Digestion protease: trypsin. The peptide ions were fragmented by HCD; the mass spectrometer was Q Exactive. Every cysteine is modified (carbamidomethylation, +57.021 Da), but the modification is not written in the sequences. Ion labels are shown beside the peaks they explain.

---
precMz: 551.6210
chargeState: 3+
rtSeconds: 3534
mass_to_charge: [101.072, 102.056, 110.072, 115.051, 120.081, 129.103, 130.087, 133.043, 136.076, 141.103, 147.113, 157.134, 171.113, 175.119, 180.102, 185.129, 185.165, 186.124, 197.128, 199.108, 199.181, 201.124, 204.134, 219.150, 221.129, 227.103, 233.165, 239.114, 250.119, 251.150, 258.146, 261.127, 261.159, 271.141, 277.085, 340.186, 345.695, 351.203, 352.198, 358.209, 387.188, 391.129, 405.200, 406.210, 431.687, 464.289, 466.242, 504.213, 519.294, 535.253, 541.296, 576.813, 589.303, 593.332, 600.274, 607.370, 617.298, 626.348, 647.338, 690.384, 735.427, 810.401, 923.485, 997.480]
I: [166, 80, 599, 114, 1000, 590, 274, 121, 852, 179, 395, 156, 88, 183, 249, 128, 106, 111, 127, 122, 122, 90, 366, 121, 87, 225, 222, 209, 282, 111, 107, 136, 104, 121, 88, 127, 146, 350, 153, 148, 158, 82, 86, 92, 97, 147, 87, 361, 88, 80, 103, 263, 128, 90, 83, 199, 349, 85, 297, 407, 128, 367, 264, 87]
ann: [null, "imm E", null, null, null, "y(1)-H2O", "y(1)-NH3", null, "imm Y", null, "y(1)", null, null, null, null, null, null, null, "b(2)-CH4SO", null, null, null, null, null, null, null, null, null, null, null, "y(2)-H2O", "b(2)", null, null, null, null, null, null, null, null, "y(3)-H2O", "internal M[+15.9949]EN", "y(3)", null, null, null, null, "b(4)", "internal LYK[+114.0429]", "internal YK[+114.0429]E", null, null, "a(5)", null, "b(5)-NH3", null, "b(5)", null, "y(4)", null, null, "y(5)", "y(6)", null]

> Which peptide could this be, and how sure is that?
* LM[+15.9949]ENILLYK[+114.0429]EEK (confidence 90%)